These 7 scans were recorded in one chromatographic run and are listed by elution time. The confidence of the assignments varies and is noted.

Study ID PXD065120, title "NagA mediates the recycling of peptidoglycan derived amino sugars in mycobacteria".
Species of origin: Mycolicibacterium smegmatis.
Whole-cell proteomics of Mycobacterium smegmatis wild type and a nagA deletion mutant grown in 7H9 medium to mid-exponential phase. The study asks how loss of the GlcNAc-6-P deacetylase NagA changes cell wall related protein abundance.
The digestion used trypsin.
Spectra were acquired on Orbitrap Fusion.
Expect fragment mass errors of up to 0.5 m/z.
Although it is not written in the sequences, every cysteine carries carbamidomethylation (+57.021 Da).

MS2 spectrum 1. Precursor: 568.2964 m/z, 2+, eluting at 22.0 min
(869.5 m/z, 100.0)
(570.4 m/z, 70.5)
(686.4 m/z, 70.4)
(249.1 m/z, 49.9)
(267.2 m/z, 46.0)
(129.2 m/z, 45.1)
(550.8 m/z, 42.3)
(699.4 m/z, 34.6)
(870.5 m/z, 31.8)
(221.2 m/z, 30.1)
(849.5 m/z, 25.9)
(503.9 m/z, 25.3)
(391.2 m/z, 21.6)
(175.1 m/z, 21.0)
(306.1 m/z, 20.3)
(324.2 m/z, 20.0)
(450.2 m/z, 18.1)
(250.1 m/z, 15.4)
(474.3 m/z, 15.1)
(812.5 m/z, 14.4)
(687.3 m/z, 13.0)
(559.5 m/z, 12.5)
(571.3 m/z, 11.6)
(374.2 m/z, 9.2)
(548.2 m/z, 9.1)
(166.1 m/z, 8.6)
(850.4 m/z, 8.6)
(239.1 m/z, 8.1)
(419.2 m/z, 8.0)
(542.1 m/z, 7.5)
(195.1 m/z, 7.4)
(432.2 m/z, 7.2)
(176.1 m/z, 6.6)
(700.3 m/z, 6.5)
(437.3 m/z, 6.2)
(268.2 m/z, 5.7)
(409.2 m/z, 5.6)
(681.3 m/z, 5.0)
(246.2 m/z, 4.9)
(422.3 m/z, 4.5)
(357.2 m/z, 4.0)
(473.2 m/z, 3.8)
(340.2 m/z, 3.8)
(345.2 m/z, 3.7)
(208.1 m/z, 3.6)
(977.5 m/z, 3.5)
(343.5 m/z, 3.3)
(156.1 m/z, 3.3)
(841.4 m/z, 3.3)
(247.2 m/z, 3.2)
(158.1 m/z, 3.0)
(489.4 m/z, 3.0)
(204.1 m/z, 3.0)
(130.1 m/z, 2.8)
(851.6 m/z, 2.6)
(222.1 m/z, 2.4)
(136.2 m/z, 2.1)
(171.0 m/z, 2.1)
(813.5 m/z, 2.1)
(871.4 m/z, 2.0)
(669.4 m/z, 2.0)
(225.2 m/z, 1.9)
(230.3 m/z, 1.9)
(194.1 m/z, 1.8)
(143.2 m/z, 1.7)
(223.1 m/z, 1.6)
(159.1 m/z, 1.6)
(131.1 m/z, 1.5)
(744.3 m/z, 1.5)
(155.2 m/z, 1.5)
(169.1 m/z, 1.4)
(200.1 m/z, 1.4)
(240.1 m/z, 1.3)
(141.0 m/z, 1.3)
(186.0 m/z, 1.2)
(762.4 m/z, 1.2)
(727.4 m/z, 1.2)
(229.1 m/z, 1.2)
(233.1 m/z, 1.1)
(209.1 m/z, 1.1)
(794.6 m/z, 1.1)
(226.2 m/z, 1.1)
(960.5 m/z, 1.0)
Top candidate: EHGIEPVAQR [probable]
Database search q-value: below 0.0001 | Protein's organism: Mycolicibacterium smegmatis
Marked peaks: y1-NH3 158.1; y1 175.1; a2 239.1; b2-H2O 249.1; b2 267.2; b3-H2O 306.1; b3 324.2; y3-NH3 357.2; y3 374.2; a4 409.2; b4-H2O 419.2; b4 437.3; y4 473.2; y9++ 503.9; b5-H2O 548.2; precursor-H2O++ 559.5; y5 570.4; y5 isotope 571.3; y6-H2O 681.3; y6 699.4; y6 isotope 700.3; b7 762.4; y7 812.5; y7 isotope 813.5; y8 869.5; y8 isotope 870.5

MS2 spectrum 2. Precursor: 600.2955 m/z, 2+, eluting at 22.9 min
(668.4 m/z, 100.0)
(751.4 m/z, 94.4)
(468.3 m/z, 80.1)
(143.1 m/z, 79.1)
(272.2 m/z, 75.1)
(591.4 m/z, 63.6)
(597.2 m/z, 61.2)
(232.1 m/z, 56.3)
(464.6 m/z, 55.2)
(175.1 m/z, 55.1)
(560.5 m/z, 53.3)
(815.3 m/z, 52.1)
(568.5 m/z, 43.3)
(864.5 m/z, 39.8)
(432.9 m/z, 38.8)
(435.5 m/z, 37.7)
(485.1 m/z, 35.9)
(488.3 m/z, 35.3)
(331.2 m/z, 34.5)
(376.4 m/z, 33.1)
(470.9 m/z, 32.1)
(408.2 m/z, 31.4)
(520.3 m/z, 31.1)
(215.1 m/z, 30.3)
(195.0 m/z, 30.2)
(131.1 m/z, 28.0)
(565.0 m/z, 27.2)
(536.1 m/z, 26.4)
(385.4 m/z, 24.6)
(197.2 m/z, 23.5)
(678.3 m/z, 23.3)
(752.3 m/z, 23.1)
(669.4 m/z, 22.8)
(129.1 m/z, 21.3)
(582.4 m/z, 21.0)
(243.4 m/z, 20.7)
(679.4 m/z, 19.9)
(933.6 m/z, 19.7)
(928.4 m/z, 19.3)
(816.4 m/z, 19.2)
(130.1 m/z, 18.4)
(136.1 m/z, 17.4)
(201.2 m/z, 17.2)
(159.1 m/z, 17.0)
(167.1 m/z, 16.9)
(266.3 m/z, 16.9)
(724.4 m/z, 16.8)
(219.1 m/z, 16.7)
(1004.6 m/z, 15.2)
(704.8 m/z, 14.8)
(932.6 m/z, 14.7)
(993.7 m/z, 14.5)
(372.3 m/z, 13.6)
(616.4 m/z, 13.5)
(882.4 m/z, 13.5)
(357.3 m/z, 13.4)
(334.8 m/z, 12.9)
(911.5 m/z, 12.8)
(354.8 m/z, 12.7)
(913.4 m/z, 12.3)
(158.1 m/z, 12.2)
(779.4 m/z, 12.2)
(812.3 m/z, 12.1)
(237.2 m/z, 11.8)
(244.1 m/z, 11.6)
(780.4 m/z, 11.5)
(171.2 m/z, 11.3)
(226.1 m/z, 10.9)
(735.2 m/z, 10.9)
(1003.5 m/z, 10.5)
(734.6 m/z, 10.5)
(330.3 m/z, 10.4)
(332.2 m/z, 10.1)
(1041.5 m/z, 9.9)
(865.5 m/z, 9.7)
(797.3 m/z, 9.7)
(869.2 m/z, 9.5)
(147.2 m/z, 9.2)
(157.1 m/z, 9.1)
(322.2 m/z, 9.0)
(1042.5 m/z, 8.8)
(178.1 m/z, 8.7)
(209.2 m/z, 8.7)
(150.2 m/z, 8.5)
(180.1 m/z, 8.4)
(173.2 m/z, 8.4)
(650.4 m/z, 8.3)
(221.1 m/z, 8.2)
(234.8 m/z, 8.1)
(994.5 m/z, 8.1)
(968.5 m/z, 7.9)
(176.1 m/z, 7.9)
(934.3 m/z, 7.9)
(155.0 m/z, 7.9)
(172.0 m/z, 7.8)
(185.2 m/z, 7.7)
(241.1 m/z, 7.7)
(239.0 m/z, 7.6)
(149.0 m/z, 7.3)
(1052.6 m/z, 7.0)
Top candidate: AAELM(ox)AEHVGR [confident]
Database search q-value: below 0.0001 | Protein's organism: Mycolicibacterium smegmatis
Marked peaks: b2 143.1; y1-H2O 157.1; y1-NH3 158.1; y1 175.1; y2 232.1; b3 272.2; y3 331.2; y6++ 334.8; a4 357.3; y7++ 408.2; b8++ 435.5; y4 468.3; y10++ 565.0; precursor-H2O++ 591.4; y5 597.2; y6-H2O 650.4; y6 668.4; y6 isotope 669.4; y7 815.3; y7 isotope 816.4; y8-NH3 911.5; y8 928.4; b9 968.5

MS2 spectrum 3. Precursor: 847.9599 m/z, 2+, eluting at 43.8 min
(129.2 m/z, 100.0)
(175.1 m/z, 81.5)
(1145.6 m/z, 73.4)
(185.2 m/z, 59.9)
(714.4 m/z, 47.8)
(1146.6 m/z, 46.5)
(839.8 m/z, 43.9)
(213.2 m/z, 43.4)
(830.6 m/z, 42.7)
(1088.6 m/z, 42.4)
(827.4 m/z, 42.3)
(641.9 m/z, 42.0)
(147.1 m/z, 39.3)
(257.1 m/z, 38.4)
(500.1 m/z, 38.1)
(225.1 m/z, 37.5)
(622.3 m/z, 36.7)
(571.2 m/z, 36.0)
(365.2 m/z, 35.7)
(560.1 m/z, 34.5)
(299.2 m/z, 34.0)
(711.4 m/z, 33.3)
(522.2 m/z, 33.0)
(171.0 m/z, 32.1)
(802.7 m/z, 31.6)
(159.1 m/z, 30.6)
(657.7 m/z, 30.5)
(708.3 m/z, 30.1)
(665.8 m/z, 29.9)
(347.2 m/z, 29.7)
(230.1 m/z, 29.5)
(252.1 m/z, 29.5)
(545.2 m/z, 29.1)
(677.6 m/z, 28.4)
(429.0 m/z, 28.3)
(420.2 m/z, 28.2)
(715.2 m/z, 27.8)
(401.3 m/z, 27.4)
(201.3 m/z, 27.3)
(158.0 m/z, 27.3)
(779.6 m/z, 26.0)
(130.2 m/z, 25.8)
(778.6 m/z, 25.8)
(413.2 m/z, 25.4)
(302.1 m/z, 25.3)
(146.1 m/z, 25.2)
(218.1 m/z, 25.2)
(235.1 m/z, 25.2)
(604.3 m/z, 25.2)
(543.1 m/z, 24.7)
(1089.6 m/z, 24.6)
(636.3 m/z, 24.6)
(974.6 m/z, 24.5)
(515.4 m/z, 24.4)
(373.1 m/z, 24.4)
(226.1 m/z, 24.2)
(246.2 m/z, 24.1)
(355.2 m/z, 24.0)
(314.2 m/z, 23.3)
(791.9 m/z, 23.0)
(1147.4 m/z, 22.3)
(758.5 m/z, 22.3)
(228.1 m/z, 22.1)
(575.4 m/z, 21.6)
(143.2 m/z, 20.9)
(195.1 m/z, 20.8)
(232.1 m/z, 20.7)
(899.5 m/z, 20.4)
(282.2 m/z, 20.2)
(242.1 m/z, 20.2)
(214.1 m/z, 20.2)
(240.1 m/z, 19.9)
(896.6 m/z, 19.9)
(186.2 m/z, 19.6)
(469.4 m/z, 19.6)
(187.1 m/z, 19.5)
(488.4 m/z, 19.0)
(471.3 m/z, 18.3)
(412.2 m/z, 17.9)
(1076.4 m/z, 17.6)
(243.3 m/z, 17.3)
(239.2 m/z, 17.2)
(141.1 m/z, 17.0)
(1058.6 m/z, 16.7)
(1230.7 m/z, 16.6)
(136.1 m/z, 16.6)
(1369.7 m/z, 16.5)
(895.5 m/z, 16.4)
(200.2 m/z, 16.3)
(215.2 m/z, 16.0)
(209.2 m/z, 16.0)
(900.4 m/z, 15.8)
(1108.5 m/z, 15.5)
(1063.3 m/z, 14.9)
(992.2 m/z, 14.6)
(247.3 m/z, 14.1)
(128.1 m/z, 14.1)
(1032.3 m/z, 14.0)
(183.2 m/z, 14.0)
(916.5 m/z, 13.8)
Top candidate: VILSHGGGFLPYAAHR [confident]
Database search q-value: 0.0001 | Protein's organism: Mycolicibacterium smegmatis
Marked peaks: imm(Y) 136.1; y1 175.1; a2 185.2; b2-H2O 195.1; b2 213.2; y3-H2O 365.2; b4 413.2; a7 636.3; y12++ 641.9; y6 714.4; y6 isotope 715.2; y7 827.4; precursor-NH3++ 839.8; y8 974.6; y10 1088.6; y10 isotope 1089.6; y11 1145.6; y11 isotope 1146.6; y13 1369.7

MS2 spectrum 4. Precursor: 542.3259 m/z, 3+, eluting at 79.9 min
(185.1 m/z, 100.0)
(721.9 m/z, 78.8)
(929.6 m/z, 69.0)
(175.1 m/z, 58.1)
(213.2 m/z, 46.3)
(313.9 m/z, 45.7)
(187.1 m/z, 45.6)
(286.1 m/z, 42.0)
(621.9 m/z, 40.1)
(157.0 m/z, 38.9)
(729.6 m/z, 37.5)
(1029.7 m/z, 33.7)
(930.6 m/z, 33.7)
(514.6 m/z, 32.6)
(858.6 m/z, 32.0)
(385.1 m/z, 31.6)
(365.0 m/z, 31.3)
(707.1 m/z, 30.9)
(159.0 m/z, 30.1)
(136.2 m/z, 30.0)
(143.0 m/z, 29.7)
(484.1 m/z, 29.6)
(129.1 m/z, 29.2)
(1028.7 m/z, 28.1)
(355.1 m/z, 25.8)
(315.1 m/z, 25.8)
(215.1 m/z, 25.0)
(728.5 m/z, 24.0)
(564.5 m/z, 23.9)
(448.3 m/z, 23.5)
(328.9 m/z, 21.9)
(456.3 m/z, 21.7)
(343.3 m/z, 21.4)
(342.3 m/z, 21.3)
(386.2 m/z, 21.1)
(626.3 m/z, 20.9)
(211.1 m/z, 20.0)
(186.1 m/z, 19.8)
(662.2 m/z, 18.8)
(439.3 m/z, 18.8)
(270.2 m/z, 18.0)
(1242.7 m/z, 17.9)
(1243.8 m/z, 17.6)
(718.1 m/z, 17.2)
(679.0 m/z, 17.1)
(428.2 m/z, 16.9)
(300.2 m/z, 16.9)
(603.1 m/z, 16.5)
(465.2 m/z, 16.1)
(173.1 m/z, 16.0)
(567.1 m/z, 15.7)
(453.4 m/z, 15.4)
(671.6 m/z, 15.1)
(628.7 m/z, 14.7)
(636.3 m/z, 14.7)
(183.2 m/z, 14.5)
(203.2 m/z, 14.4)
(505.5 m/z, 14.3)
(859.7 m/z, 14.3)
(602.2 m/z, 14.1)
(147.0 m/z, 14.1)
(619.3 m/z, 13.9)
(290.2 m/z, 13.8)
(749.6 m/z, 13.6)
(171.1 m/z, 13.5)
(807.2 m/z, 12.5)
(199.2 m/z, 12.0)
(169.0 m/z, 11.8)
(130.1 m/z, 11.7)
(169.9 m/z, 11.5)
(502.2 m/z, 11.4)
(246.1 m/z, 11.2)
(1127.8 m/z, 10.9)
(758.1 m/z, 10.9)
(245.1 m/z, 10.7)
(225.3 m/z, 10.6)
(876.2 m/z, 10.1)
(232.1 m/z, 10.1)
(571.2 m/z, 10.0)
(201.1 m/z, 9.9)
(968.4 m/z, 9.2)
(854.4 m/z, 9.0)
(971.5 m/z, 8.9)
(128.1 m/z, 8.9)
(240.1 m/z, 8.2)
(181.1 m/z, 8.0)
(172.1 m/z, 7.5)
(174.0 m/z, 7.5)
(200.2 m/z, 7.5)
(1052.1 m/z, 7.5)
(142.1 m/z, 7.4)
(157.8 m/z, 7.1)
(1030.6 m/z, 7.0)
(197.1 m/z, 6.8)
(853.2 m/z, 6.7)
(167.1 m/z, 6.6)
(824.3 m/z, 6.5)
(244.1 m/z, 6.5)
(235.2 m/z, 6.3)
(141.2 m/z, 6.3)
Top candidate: IVAVDVVAEKLELAR [confident]
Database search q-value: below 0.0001 | Protein's organism: Mycolicibacterium smegmatis
Marked peaks: y1 175.1; a2 185.1; b2 213.2; y9++ 514.6; y10++ 564.5; y11++ 621.9; y12++ 671.6; y13++ 707.1; y6 729.6; y7 858.6; y7 isotope 859.7; y8 929.6; y8 isotope 930.6; y9 1028.7; y10 1127.8; y11 1242.7; y11 isotope 1243.8

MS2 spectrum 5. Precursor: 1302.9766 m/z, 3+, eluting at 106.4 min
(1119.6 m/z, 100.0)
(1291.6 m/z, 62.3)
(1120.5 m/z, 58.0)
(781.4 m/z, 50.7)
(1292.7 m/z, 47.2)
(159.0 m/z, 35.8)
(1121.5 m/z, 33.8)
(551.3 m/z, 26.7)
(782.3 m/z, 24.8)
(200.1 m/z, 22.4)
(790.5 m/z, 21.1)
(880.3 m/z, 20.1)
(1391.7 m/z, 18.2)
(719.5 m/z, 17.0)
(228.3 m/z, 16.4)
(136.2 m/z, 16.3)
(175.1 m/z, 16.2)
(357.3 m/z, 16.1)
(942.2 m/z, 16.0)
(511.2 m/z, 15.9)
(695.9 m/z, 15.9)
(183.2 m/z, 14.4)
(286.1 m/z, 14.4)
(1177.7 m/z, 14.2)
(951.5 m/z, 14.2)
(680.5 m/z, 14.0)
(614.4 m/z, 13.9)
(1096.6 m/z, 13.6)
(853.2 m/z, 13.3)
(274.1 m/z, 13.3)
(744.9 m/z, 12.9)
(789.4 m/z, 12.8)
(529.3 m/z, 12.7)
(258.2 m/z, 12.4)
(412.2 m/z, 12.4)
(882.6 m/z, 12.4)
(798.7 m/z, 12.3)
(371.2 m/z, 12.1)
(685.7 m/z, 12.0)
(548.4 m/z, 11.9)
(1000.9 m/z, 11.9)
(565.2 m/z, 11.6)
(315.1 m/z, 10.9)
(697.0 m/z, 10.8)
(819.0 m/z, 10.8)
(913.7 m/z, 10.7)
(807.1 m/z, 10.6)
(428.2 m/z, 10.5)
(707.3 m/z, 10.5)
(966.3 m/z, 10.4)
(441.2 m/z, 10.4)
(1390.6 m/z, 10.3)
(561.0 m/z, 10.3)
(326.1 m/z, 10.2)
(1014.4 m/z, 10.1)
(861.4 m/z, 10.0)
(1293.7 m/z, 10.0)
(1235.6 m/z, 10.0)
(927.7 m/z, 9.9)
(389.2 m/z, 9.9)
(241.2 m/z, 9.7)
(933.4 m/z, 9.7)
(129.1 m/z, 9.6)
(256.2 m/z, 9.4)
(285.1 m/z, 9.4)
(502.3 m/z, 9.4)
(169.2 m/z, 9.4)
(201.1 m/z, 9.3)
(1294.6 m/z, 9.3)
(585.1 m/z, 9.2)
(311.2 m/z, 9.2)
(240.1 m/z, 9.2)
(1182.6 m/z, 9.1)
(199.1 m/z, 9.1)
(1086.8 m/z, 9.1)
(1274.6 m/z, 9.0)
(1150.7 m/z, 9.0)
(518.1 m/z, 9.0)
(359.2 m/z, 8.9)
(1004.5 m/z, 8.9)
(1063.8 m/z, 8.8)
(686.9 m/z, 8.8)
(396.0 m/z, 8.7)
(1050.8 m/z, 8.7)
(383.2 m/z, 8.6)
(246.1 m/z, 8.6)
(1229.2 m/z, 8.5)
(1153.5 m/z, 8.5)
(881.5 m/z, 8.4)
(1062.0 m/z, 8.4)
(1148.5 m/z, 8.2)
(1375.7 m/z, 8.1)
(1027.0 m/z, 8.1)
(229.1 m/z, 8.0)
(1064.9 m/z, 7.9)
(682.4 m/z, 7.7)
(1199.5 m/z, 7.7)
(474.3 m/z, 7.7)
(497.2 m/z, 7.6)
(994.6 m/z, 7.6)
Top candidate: QVGLDTAIAHGMLTMGLGGGYVTSWVGDPAAVTEYNVR [confident]
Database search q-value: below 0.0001 | Protein's organism: Mycolicibacterium smegmatis
Marked peaks: imm(Y) 136.2; imm(W) 159.0; y1 175.1; a2 200.1; y2-H2O 256.2; y2 274.1; b3 285.1; y3-NH3 371.2; y4 551.3; b6 614.4; y5 680.5; y6 781.4; y6 isotope 782.3; y7 880.3; y8-H2O 933.4; y8 951.5; y9-H2O 1004.5; y10 1119.6; y10 isotope 1120.5; y12-NH3 1274.6; y12 1291.6; y12 isotope 1292.7; y13 1390.6; b14-NH3 1391.7

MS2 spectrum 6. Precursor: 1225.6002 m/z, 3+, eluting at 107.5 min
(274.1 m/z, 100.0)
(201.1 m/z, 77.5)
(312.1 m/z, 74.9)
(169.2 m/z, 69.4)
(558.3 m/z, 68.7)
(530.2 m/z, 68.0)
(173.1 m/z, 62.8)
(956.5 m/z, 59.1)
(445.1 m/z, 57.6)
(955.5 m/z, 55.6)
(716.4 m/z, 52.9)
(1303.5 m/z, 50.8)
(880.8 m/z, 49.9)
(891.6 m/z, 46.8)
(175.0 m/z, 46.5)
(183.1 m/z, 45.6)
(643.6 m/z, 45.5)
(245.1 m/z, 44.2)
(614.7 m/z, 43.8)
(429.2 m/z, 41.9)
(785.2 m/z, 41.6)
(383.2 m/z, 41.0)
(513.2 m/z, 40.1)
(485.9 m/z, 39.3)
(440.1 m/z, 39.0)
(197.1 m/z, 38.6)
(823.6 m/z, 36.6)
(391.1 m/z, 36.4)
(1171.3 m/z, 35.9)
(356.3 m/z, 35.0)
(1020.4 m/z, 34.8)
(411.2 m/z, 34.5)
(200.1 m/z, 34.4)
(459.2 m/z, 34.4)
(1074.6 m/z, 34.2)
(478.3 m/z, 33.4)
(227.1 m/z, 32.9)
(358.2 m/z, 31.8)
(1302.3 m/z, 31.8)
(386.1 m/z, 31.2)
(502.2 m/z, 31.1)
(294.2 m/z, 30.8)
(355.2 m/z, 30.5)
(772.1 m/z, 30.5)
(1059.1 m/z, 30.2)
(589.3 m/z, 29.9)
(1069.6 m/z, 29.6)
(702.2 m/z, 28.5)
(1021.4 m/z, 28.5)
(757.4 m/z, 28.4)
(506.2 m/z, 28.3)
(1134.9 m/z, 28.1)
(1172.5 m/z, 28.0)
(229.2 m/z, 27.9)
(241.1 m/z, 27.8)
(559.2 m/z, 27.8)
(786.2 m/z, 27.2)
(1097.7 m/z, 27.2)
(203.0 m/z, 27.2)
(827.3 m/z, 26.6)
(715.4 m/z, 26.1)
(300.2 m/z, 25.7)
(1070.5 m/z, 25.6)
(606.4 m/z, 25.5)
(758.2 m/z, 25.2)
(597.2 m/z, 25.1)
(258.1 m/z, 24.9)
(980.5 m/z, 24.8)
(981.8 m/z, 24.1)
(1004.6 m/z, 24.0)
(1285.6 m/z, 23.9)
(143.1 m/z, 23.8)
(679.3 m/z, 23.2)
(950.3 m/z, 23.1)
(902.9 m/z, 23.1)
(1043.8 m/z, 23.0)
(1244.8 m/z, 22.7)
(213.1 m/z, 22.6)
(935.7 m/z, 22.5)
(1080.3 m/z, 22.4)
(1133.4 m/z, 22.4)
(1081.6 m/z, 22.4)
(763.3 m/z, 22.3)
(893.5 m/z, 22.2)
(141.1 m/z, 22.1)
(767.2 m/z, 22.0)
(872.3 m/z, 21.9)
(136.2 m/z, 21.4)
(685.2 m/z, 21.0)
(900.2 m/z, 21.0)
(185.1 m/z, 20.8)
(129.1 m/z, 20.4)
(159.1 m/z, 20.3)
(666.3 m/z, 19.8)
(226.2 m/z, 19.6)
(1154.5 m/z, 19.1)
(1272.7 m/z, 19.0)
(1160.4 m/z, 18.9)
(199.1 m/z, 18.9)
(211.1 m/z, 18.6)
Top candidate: AEEDLPVDFAGEPLTIAFNPTYLTDGLGSLHSER [probable]
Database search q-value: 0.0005 | Protein's organism: Mycolicibacterium smegmatis
Marked peaks: imm(Y) 136.2; a2 173.1; y1 175.0; b2 201.1; y3 391.1; b4 445.1; b5 558.3; b5 isotope 559.2; y7 785.2; y7 isotope 786.2; y15++ 823.6; y9 955.5; y11-NH3 1154.5; y11 1171.3; y11 isotope 1172.5; b24++ 1303.5

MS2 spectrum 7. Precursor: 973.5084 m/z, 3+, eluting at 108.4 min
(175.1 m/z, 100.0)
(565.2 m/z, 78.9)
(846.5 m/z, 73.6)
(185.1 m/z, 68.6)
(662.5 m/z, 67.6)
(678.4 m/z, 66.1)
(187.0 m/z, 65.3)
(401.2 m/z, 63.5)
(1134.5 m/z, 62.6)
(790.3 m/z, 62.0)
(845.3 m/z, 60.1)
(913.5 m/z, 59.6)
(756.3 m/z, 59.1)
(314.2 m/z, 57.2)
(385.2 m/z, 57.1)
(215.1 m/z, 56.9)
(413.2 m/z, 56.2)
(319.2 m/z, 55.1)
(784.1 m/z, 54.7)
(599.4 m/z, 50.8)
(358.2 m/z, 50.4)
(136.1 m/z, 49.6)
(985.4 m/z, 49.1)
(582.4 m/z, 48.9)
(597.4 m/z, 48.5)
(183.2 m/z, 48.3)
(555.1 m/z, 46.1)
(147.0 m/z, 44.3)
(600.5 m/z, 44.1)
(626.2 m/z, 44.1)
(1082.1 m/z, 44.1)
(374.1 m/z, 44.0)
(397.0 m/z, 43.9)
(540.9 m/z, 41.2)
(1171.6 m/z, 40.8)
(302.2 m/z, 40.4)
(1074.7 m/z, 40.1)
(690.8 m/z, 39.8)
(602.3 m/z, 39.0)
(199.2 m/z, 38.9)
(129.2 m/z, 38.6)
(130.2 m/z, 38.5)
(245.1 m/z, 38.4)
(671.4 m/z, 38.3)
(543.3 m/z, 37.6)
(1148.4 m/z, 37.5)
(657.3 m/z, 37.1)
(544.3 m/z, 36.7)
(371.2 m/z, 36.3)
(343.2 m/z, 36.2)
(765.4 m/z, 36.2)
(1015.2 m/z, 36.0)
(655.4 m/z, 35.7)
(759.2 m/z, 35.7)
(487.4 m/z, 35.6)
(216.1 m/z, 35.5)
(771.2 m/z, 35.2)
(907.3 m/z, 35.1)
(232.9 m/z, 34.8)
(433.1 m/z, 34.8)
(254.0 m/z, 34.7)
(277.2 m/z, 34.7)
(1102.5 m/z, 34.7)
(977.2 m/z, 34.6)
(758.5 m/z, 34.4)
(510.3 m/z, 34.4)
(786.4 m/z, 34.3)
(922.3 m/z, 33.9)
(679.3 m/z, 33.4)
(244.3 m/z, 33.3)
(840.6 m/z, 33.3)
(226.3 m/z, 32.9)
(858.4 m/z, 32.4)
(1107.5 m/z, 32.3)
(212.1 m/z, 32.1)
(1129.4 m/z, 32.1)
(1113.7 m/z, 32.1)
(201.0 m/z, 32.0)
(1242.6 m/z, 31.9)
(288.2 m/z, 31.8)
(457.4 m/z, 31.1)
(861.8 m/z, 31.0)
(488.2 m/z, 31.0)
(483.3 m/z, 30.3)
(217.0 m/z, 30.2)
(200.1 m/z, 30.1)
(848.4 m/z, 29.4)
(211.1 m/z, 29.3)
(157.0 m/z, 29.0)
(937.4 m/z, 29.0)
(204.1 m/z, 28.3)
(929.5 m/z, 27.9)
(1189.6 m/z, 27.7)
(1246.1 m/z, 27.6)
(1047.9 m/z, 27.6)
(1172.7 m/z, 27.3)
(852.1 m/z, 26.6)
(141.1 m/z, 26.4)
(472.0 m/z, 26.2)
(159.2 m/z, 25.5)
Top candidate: GAVTVATNMAGRGTDIVLGGNVDFLADKR [likely]; alternatively RGAVTVATNMAGRGTDIVLGGNVDFLADK [unlikely]
Marked peaks for the first candidate: y1-H2O 157.0; y1 175.1; y5 602.3; b16++ 758.5; y14++ 759.2; b9 845.3; b12 1129.4; y10 1134.5; y24++ 1246.1